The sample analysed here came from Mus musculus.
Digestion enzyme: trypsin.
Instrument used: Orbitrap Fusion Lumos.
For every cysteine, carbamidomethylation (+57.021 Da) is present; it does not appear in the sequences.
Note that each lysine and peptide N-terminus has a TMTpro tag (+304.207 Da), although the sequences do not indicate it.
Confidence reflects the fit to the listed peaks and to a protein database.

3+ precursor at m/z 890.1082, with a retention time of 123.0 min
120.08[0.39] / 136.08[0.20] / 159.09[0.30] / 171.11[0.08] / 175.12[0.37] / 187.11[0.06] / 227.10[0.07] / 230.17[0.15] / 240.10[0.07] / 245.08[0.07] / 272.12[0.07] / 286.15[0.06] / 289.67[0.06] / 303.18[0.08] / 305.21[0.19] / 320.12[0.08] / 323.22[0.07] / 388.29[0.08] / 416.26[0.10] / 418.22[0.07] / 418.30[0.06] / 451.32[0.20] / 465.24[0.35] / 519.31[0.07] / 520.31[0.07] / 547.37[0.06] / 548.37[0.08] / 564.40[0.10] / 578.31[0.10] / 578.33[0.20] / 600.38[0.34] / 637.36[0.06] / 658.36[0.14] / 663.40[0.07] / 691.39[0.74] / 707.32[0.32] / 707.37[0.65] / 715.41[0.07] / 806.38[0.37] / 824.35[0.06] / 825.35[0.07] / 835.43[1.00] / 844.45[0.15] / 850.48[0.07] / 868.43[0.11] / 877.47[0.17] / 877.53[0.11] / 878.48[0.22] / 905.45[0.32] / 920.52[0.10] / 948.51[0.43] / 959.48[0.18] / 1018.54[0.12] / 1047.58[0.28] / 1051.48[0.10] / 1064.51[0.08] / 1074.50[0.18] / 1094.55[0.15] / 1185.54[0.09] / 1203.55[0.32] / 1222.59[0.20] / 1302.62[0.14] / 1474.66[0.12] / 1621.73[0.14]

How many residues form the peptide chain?
Number of residues: 20.

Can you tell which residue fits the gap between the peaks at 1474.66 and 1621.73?
Here the gap is 147.07, a match for phenylalanine (F) with its residue mass of 147.07.

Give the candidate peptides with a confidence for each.
CLEQLVFGDVEDDEDALLQR (99%)

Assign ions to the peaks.
175.12 (y(1) +R) | 303.18 (y(2) +Q) | 416.26 (y(3) +L) | 600.38 (y(5) +AL) | 715.41 (y(6) +D) | 844.45 (y(7) +E) | 959.48 (y(8) +D) | 1074.50 (y(9) +D) | 1203.55 (y(10) +E) | 1302.62 (y(11) +V) | 1474.66 (y(13) +GD) | 1621.73 (y(14) +F) | 465.24 (b(1) +C) | 578.33 (b(2) +L) | 707.37 (b(3) +E) | 835.43 (b(4) +Q) | 948.51 (b(5) +L) | 1047.58 (b(6) +V) | 286.15 (y(2)-17) | 1185.54 (y(10)-18) | 920.52 (a(5)) | 245.08 (int(ED)) | 272.12 (int(GDV)) | 320.12 (int(FGD)) | 120.08 (imm F) | 305.21 (intact tag)
Likely also present: GSELWLGVDALGLNIYEQNDR, 3+, precursor 889.46. Ions: 578.31 (b(3)) | 691.39 (b(4)) | 824.35 (y(6)) | 877.47 (b(5)) | 1051.48 (y(8))